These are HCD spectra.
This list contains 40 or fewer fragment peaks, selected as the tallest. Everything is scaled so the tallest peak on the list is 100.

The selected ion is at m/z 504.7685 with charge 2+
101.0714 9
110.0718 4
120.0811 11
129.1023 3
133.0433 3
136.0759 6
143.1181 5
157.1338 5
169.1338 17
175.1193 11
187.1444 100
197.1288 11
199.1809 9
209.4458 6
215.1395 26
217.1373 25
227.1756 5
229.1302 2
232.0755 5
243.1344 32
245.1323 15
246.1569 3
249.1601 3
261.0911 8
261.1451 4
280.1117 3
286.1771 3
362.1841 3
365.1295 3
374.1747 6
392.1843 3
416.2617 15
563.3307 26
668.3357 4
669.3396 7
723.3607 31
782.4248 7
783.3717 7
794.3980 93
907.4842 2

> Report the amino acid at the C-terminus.
The residue is arginine (R).

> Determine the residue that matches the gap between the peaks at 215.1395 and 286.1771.
Gap 71.0376: alanine (A), residue mass 71.0371.

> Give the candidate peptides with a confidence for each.
1) TLAC(+57.02)FGLAR: 99%

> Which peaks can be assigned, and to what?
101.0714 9 unassigned
110.0718 4 unassigned
120.0811 11 immonium F
129.1023 3 unassigned
133.0433 3 immonium C(cam)
136.0759 6 unassigned
143.1181 5 unassigned
157.1338 5 unassigned
169.1338 17 unassigned
175.1193 11 y_1
187.1444 100 a_2
197.1288 11 b_2-H2O
199.1809 9 unassigned
209.4458 6 unassigned
215.1395 26 b_2
217.1373 25 unassigned
227.1756 5 unassigned
229.1302 2 y_2-NH3
232.0755 5 internal AC(+57.02)
243.1344 32 unassigned
245.1323 15 unassigned
246.1569 3 y_2
249.1601 3 unassigned
261.0911 8 unassigned
261.1451 4 unassigned
280.1117 3 unassigned
286.1771 3 b_3
362.1841 3 y_6++
365.1295 3 internal C(+57.02)FG
374.1747 6 unassigned
392.1843 3 unassigned
416.2617 15 y_4
563.3307 26 y_5
668.3357 4 unassigned
669.3396 7 unassigned
723.3607 31 y_6
782.4248 7 unassigned
783.3717 7 unassigned
794.3980 93 y_7
907.4842 2 y_8

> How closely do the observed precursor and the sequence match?
With a calculated m/z of 504.7684, the error comes to +0.2 ppm.

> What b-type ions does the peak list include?
b2 and b3.

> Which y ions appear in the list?
y1, y2, y4, y5, y6, y7 and y8.